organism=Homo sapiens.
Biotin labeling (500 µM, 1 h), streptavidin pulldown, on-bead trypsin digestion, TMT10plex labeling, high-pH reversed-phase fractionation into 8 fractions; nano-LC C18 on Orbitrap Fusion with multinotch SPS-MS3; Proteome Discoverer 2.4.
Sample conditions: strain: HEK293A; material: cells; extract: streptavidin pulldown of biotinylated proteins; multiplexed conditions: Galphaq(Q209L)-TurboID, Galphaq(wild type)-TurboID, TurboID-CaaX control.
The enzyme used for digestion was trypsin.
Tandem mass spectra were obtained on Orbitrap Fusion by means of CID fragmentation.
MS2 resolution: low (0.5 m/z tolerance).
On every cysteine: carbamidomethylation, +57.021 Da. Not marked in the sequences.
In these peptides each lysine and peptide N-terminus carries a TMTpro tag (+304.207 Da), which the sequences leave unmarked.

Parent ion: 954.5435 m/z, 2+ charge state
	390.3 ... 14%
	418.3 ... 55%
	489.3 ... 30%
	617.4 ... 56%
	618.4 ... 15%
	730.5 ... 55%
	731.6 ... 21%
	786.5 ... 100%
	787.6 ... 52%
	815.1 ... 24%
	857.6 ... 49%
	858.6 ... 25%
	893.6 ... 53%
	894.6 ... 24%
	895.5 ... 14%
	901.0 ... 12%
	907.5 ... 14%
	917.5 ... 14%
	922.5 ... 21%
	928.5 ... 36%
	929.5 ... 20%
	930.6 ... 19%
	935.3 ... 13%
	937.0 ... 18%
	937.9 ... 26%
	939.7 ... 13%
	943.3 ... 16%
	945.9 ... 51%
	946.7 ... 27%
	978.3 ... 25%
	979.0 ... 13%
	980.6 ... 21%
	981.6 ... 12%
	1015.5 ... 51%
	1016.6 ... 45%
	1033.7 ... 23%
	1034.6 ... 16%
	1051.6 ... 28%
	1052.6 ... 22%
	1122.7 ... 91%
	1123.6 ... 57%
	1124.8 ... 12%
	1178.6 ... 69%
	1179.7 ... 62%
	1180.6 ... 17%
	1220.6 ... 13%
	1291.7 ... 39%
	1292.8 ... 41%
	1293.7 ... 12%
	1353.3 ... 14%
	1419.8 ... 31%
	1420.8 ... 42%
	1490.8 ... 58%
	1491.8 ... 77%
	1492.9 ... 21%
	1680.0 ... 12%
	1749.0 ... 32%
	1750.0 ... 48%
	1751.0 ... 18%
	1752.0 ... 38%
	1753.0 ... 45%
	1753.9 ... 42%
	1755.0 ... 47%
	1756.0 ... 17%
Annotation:
mz,ion
786.5,y7
857.6,y8 +A
928.5,y9 +A
1015.5,y10 +S
1178.6,y11 +Y
1291.7,y12 +L
1419.8,y13 +Q
1490.8,y14 +A
418.3,b1 +L
489.3,b2 +A
617.4,b3 +Q
730.5,b4 +L
893.6,b5 +Y
980.6,b6 +S
1051.6,b7 +A
1122.7,b8 +A
1420.8,b11 +PSN
1033.7,b7-H2O
390.3,a1
945.9,prec-H2O^2+
618.4,b3 13C
731.6,b4 13C
787.6,y7 13C
858.6,y8 13C
894.6,b5 13C
929.5,y9 13C
981.6,b6 13C
1052.6,b7 13C
1123.6,b8 13C
1179.7,y11 13C
Interpretation: LAQLYSAAPSNSLIR - 0.99
Error: -4.0 ppm; Matched intensity: 60%; Backbone bonds with an ion: 9 of 14; From protein: Transient receptor potential cation channel subfamily M member 4 (TRPM4, Q8TD43); Location: 460-474; Protein's organism: Homo sapiens; Neutral mass: 1907.072 Da